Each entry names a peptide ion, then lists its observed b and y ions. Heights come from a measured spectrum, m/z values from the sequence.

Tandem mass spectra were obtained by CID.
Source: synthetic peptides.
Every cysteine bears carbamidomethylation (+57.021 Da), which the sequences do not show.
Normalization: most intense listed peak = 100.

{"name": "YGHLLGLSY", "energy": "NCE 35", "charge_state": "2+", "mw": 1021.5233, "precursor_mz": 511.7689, "MZ": [182.081,221.092,236.121,269.113,321.174,358.151,377.716,382.197,421.232,430.237,439.219,471.235,552.303,584.319,641.341,665.387,754.425,841.457,859.467], "h": [48,2,1,45,1,4,3,5,100,57,8,8,5,18,6,3,54,62,10], "ion": ["y(1)","b(2)","b(4) 2+","y(2)","b(6) 2+","b(3)","b(7) 2+","y(3)","b(8) 2+","y(8) 2+","y(4)","b(4)","y(5)","b(5)","b(6)","y(6)","b(7)","b(8)","y(8)"]}

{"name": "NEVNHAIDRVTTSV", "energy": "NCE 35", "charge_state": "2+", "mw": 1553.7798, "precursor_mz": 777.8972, "MZ": [244.093,306.166,343.161,389.209,407.214,447.209,457.204,481.269,506.282,525.260,549.799,574.794,594.263,606.820,625.318,656.354,662.383,665.300,675.842,719.358,720.876,778.384,890.494,893.411,961.531,1049.512,1098.590,1148.581,1212.633,1249.628,1311.702,1350.676], "h": [12,9,22,4,4,1,9,3,5,22,16,44,45,34,70,52,96,69,79,72,17,1,78,58,100,12,60,39,62,12,9,1], "ion": ["b(2)","y(3)","b(3)","y(7) 2+","y(4)","b(8) 2+","b(4)","y(9) 2+","y(5)","b(9) 2+","y(10) 2+","b(10) 2+","b(5)","y(11) 2+","b(11) 2+","y(12) 2+","y(6)","b(6)","b(12) 2+","b(13) 2+","y(13) 2+","b(7)","y(8)","b(8)","y(9)","b(9)","y(10)","b(10)","y(11)","b(11)","y(12)","b(12)"]}

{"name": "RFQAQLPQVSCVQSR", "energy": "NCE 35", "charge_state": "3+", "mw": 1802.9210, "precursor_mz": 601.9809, "MZ": [175.119,245.143,252.140,262.151,304.177,316.169,325.158,368.674,372.711,390.210,418.208,421.238,432.235,482.237,485.267,489.278,503.272,530.764,534.801,578.317,587.306,631.331,649.309,651.335,658.332,686.854,707.867,736.341,744.415,750.883,771.896,815.412,824.417,835.409,841.468,963.468,969.526,1060.520,1068.595,1155.627,1173.604,1372.700], "h": [2,4,1,16,3,4,5,12,17,19,5,4,6,5,26,30,8,100,92,73,27,28,50,8,25,11,24,40,61,6,22,8,2,14,3,2,7,12,6,1,1,1], "ion": ["y(1)","y(4) 2+","b(4) 2+","y(2)","b(2)","b(5) 2+","y(5) 2+","y(6) 2+","b(6) 2+","y(3)","y(7) 2+","b(7) 2+","b(3)","y(8) 2+","b(8) 2+","y(4)","b(4)","y(9) 2+","b(9) 2+","b(10) 2+","y(10) 2+","b(5)","y(5)","y(11) 2+","b(11) 2+","y(12) 2+","b(12) 2+","y(6)","b(6)","y(13) 2+","b(13) 2+","b(14) 2+","y(14) 2+","y(7)","b(7)","y(8)","b(8)","y(9)","b(9)","b(10)","y(10)","y(12)"]}

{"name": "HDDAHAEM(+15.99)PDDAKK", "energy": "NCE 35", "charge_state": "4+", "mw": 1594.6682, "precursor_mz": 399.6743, "MZ": [127.050,138.108,147.113,173.626,216.423,220.082,231.140,253.093,259.437,288.612,288.653,308.449,317.148,324.130,337.179,346.245,368.120,379.142,386.513,388.652,410.192,410.697,417.484,439.157,441.163,448.535,461.272,462.169,475.218,486.877,510.696,510.737,568.209,576.216,576.299,579.266,625.723,647.253,661.241,673.352,729.812,776.296,820.387,923.331], "h": [1,1,6,28,1,1,19,4,1,24,24,8,1,9,12,17,76,36,8,68,85,85,6,10,2,1,61,100,14,8,29,29,32,8,8,1,23,2,6,19,1,3,1,2], "ion": ["b(2) 2+","y(2) 2+","y(1)","y(3) 2+","b(6) 3+","b(4) 2+","y(4) 2+","b(2)","b(7) 3+","b(5) 2+","y(5) 2+","b(8) 3+","y(8) 3+","b(6) 2+","y(6) 2+","y(3)","b(3)","b(10) 3+","y(10) 3+","b(7) 2+","y(11) 3+","y(7) 2+","b(11) 3+","b(4)","b(12) 3+","y(12) 3+","y(4)","b(8) 2+","y(8) 2+","y(13) 3+","b(9) 2+","y(9) 2+","b(10) 2+","b(5)","y(5)","y(10) 2+","b(11) 2+","b(6)","b(12) 2+","y(6)","y(13) 2+","b(7)","y(7)","b(8)"]}

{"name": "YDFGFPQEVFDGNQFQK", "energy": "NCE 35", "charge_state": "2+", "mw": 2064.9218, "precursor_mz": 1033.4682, "MZ": [422.240,426.166,483.187,550.298,606.288,630.256,664.341,670.318,718.844,721.363,727.309,792.378,820.889,836.390,855.367,894.423,983.458,984.410,1082.526,1083.478,1211.569,1230.547,1339.628,1345.573,1402.595,1436.680,1516.638,1583.749,1640.770,1644.697,1787.839,1791.765,1902.866,1919.823], "h": [3,2,3,2,1,22,2,1,26,16,1,8,6,14,4,24,31,17,13,17,9,6,2,9,1,100,1,3,2,2,1,2,1,2], "ion": ["y(3)","b(3)","b(4)","y(4)","y(10) 2+","b(5)","y(5)","y(11) 2+","y(12) 2+","y(6)","b(6)","y(13) 2+","y(14) 2+","y(7)","b(7)","y(15) 2+","y(8)","b(8)","y(9)","b(9)","y(10)","b(10)","y(11)","b(11)","b(12)","y(12)","b(13)","y(13)","y(14)","b(14)","y(15)","b(15)","y(16)","b(16)"]}

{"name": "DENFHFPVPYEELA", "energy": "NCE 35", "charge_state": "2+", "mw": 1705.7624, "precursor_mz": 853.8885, "MZ": [245.077,332.182,359.120,461.224,506.188,542.248,601.298,623.780,624.288,643.247,674.832,688.301,721.340,731.854,752.823,790.315,796.375,809.365,820.409,887.368,917.461,986.437,1064.530,1083.489,1201.589,1246.553,1348.657,1375.595,1462.700,1504.638], "h": [1,1,1,1,1,1,1,1,1,2,1,3,69,2,45,6,1,100,1,1,3,87,2,1,2,5,1,4,1,4], "ion": ["b(2)","y(3)","b(3)","y(4)","b(4)","b(9) 2+","y(10) 2+","b(10) 2+","y(5)","b(5)","y(11) 2+","b(11) 2+","y(6)","y(12) 2+","b(12) 2+","b(6)","y(13) 2+","b(13) 2+","y(7)","b(7)","y(8)","b(8)","y(9)","b(9)","y(10)","b(10)","y(11)","b(11)","y(12)","b(12)"]}

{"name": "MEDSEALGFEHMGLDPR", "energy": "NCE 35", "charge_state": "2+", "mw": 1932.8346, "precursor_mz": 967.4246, "MZ": [272.172,376.117,387.199,463.149,477.727,500.283,551.261,557.304,579.772,592.192,636.314,663.229,671.832,688.345,689.276,736.354,774.329,776.313,779.870,825.404,833.335,837.383,880.369,954.446,980.403,1101.515,1109.446,1158.536,1246.505,1271.620,1342.657,1377.545,1434.566,1471.700,1547.651,1558.732,1662.677,1673.759,1759.730], "h": [10,1,1,1,1,1,1,3,1,1,1,2,1,3,1,1,1,2,4,5,2,4,1,4,1,2,2,13,3,4,3,4,2,1,3,1,100,1,1], "ion": ["y(2)","b(3)","y(3)","b(4)","y(8) 2+","y(4)","y(9) 2+","y(5)","y(10) 2+","b(5)","y(11) 2+","b(6)","y(12) 2+","y(6)","b(12) 2+","y(13) 2+","b(14) 2+","b(7)","y(14) 2+","y(7)","b(8)","y(15) 2+","b(16) 2+","y(8)","b(9)","y(9)","b(10)","y(10)","b(11)","y(11)","y(12)","b(12)","b(13)","y(13)","b(14)","y(14)","b(15)","y(15)","b(16)"]}

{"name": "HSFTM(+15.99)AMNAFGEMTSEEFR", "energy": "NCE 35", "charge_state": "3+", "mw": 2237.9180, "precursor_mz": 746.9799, "MZ": [225.098,226.119,237.111,290.640,322.187,334.156,346.147,372.167,450.200,451.230,468.689,473.214,504.207,514.721,543.232,577.742,580.273,606.252,616.766,620.250,652.285,667.305,670.774,691.287,709.306,736.294,768.352,774.827,786.818,810.345,822.327,830.334,883.863,894.855,899.393,934.387,936.370,959.376,1007.407,1028.435,1032.910,1051.437,1085.457,1154.476,1211.497,1232.525,1303.562,1340.540,1572.628], "h": [2,4,2,1,21,4,7,4,13,40,14,5,83,13,18,16,42,39,48,20,23,81,82,41,40,100,90,25,61,19,33,33,19,37,53,21,13,69,62,22,72,21,43,12,9,21,2,5,1], "ion": ["b(2)","y(3) 2+","b(4) 2+","y(4) 2+","y(2)","y(5) 2+","b(6) 2+","b(3)","y(7) 2+","y(3)","b(8) 2+","b(4)","b(9) 2+","y(8) 2+","y(9) 2+","b(10) 2+","y(4)","b(11) 2+","y(10) 2+","b(5)","y(11) 2+","y(5)","b(12) 2+","b(6)","y(12) 2+","b(13) 2+","y(6)","y(13) 2+","b(14) 2+","y(14) 2+","b(7)","b(15) 2+","y(15) 2+","b(16) 2+","y(7)","y(16) 2+","b(8)","b(17) 2+","b(9)","y(8)","b(18) 2+","y(18) 2+","y(9)","b(10)","b(11)","y(10)","y(11)","b(12)","b(14)"]}

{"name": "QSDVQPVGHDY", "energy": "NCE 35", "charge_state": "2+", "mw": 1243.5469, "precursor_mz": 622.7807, "MZ": [182.081,216.098,295.632,297.108,331.125,344.158,408.188,430.193,434.167,457.722,474.730,491.188,515.235,532.244,558.252,590.257,655.305,687.310,754.373,811.394,815.368,914.437,948.453,1029.464,1063.480,1116.496], "h": [1,1,1,1,2,1,1,7,3,1,1,23,1,6,13,3,1,100,6,1,10,3,1,5,1,1], "ion": ["y(1)","b(2)","y(5) 2+","y(2)","b(3)","y(6) 2+","y(7) 2+","b(4)","y(3)","y(8) 2+","b(9) 2+","y(4)","y(9) 2+","b(10) 2+","b(5)","y(5)","b(6)","y(6)","b(7)","b(8)","y(7)","y(8)","b(9)","y(9)","b(10)","y(10)"]}

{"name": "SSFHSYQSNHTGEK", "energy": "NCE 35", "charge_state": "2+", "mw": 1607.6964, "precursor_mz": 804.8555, "MZ": [276.155,333.177,434.225,459.199,532.244,546.231,571.283,575.760,588.247,638.771,644.289,667.281,685.326,709.294,717.823,731.803,761.339,772.358,837.353,900.417,924.385,1038.427,1063.480,1150.512,1175.486,1276.534,1287.571,1333.556,1434.640,1462.598], "h": [2,10,17,32,1,26,19,4,4,7,48,6,10,37,40,90,8,44,26,26,7,10,55,100,18,10,8,6,1,4], "ion": ["y(2)","y(3)","y(4)","b(4)","y(9) 2+","b(5)","y(5)","y(10) 2+","b(10) 2+","b(11) 2+","y(11) 2+","b(12) 2+","y(6)","b(6)","y(12) 2+","b(13) 2+","y(13) 2+","y(7)","b(7)","y(8)","b(8)","b(9)","y(9)","y(10)","b(10)","b(11)","y(11)","b(12)","y(12)","b(13)"]}

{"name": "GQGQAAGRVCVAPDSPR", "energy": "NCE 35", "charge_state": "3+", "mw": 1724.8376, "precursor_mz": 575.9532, "MZ": [175.119,186.087,243.109,272.172,286.145,321.664,359.204,363.686,371.167,371.198,413.220,442.204,451.213,474.231,493.235,500.748,513.242,542.769,570.263,571.283,607.309,626.814,642.321,642.828,678.346,684.328,726.364,727.844,741.389,742.375,770.886,825.433,901.420,985.463,1000.488,1084.532,1155.569,1156.589], "h": [2,7,3,2,10,4,28,2,6,6,9,7,4,6,13,7,7,27,6,23,41,3,43,43,52,4,4,7,13,19,100,4,6,1,2,1,2,1], "ion": ["y(1)","b(2)","b(3)","y(2)","y(5) 2+","y(6) 2+","y(3)","b(8) 2+","b(4)","y(7) 2+","b(9) 2+","b(5)","y(8) 2+","y(4)","b(10) 2+","y(9) 2+","b(6)","b(11) 2+","b(7)","y(5)","y(11) 2+","b(13) 2+","y(6)","y(12) 2+","y(13) 2+","b(14) 2+","b(8)","b(15) 2+","y(7)","y(14) 2+","y(15) 2+","b(9)","y(8)","b(10)","y(9)","b(11)","b(12)","y(10)"]}

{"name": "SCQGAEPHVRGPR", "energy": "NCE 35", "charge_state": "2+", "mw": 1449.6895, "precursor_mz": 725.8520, "MZ": [248.070,272.172,329.193,361.214,376.129,409.741,433.150,434.174,474.262,485.294,504.187,509.781,538.291,561.759,584.363,590.270,602.321,633.230,682.336,730.282,818.474,867.341,947.517,966.410,1018.554,1075.576,1122.511,1179.532,1203.634,1276.585], "h": [4,2,19,3,3,100,6,1,4,10,7,4,16,2,10,3,13,14,12,1,85,12,5,12,1,4,21,5,1,8], "ion": ["b(2)","y(2)","y(3)","y(6) 2+","b(3)","y(7) 2+","b(4)","b(8) 2+","y(8) 2+","y(4)","b(5)","y(9) 2+","y(10) 2+","b(10) 2+","y(5)","b(11) 2+","y(11) 2+","b(6)","y(12) 2+","b(7)","y(7)","b(8)","y(8)","b(9)","y(9)","y(10)","b(10)","b(11)","y(11)","b(12)"]}

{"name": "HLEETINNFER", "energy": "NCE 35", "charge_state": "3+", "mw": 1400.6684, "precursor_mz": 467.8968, "MZ": [175.119,190.600,226.119,251.150,255.121,283.140,304.162,305.645,340.162,362.187,380.193,396.704,419.209,447.227,451.230,476.230,509.235,565.273,576.270,610.283,614.286,679.316,723.367,792.400,837.410,951.453,1022.490], "h": [30,1,9,8,9,6,29,12,69,52,8,20,22,60,100,17,8,49,8,56,48,83,34,3,10,1,1], "ion": ["y(1)","b(3) 2+","y(3) 2+","b(2)","b(4) 2+","y(4) 2+","y(2)","b(5) 2+","y(5) 2+","b(6) 2+","b(3)","y(6) 2+","b(7) 2+","y(7) 2+","y(3)","b(8) 2+","b(4)","y(4)","y(9) 2+","b(5)","b(10) 2+","y(5)","b(6)","y(6)","b(7)","b(8)","y(8)"]}